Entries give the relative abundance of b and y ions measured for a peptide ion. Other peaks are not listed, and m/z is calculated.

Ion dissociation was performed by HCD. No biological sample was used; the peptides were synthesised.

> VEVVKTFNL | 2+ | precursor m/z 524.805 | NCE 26
> 132.102; 8 y1
> 229.118; 100 b2
> 246.145; 5 y2
> 328.187; 18 b3
> 410.750; 4 y7 2+
> 427.255; 4 b4
> 459.258; 3 b8 2+
> 494.261; 3 y4
> 622.356; 23 y5
> 656.398; 2 b6
> 721.424; 39 y6
> 803.466; 10 b7
> 820.493; 95 y7
> 917.509; 8 b8
> 949.535; 20 y8

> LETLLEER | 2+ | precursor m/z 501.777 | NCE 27
> 175.119; 6 y1
> 243.134; 43 b2
> 304.162; 10 y2
> 344.182; 11 b3
> 380.714; 2 y6 2+
> 433.204; 16 y3
> 457.266; 3 b4
> 546.288; 38 y4
> 659.372; 21 y5
> 760.420; 100 y6
> 889.463; 18 y7

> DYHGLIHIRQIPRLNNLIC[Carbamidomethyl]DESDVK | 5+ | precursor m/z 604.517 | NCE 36
> 147.113; 17 y1
> 246.181; 21 y2
> 361.208; 4 y3
> 416.156; 15 b3
> 426.674; 5 y7 2+
> 448.240; 10 y4
> 473.178; 3 b4
> 558.282; 1 y14 3+
> 571.662; 1 b14 3+
> 577.283; 10 y5
> 586.262; 3 b5
> 609.676; 27 b15 3+
> 647.690; 100 b16 3+
> 673.870; 2 b11 2+
> 685.385; 25 b17 3+
> 692.310; 14 y6
> 699.346; 2 b6
> 722.396; 2 b12 2+
> 723.080; 3 b18 3+
> 852.340; 29 y7
> 914.010; 2 b15 2+
> 965.424; 2 y8
> 971.032; 10 b16 2+
> 1027.574; 2 b17 2+

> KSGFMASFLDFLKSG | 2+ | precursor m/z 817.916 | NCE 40
> 163.071; 5 y2
> 216.134; 25 b2
> 273.156; 20 b3
> 291.166; 100 y3
> 404.250; 10 y4
> 420.224; 15 b4
> 622.302; 30 b6
> 709.334; 25 b7
> 856.402; 45 b8
> 969.486; 15 b9
> 1084.513; 65 b10
> 1231.582; 10 b11

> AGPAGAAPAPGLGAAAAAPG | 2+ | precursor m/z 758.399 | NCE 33
> 129.066; 2 b2
> 173.092; 100 y2
> 226.119; 10 b3
> 244.129; 11 y3
> 297.156; 8 b4
> 354.177; 5 b5
> 425.214; 17 b6
> 496.251; 20 b7
> 528.278; 2 y7
> 593.304; 4 b8
> 664.341; 17 b9
> 818.416; 6 b11
> 931.500; 8 b12
> 988.521; 13 b13
> 1059.558; 11 b14
> 1130.595; 5 b15
> 1201.632; 2 b16
> 1272.670; 4 b17
> 1343.707; 3 b18

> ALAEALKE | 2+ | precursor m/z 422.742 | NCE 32
> 148.060; 10 y1
> 185.128; 80 b2
> 256.166; 11 b3
> 276.155; 100 y2
> 385.208; 30 b4
> 387.224; 2 y7 2+
> 389.239; 23 y3
> 456.245; 2 b5
> 460.277; 39 y4
> 589.319; 27 y5
> 660.356; 99 y6
> 773.440; 5 y7

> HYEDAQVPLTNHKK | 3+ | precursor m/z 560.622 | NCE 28
> 147.113; 3 y1
> 275.208; 2 y2
> 301.130; 6 b2
> 308.622; 6 b5 2+
> 372.651; 16 b6 2+
> 412.267; 2 y3
> 419.251; 75 y7 2+
> 422.185; 4 b7 2+
> 430.172; 1 b3
> 468.785; 5 y8 2+
> 526.310; 2 y4
> 545.199; 10 b4
> 568.333; 2 y10 2+
> 616.236; 21 b5
> 627.357; 11 y5
> 690.367; 3 y12 2+
> 740.441; 8 y6
> 744.295; 83 b6
> 767.376; 3 b13 2+
> 771.899; 5 y13 2+
> 837.494; 100 y7
> 843.363; 30 b7
> 936.562; 4 y8

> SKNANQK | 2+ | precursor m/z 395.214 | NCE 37
> 147.113; 45 y1
> 216.134; 44 b2
> 275.171; 34 y2
> 330.177; 13 b3
> 351.698; 10 y6 2+
> 389.214; 50 y3
> 401.214; 9 b4
> 460.251; 48 y4
> 515.257; 7 b5
> 574.294; 100 y5
> 702.389; 2 y6

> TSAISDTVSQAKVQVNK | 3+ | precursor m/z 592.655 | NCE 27
> 147.113; 2 y1
> 189.087; 18 b2
> 260.124; 17 b3
> 261.156; 5 y2
> 360.224; 2 y3
> 373.208; 5 b4
> 488.283; 2 y4
> 501.291; 4 y9 2+
> 550.825; 2 y10 2+
> 601.349; 8 y11 2+
> 658.862; 15 y12 2+
> 702.378; 100 y13 2+
> 715.446; 2 y6
> 758.920; 44 y14 2+
> 786.483; 4 y7
> 794.439; 62 y15 2+
> 837.955; 11 y16 2+
> 914.542; 1 y8
> 1001.574; 7 y9
> 1100.642; 2 y10

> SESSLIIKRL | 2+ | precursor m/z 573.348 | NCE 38
> 132.102; 2 y1
> 217.082; 77 b2
> 288.203; 14 y2
> 304.114; 14 b3
> 321.737; 7 y5 2+
> 378.279; 7 y6 2+
> 391.146; 3 b4
> 416.298; 42 y3
> 421.795; 6 y7 2+
> 465.311; 9 y8 2+
> 504.230; 4 b5
> 529.382; 94 y4
> 642.466; 100 y5
> 755.550; 37 y6
> 842.582; 43 y7
> 929.614; 91 y8
> 1058.657; 1 y9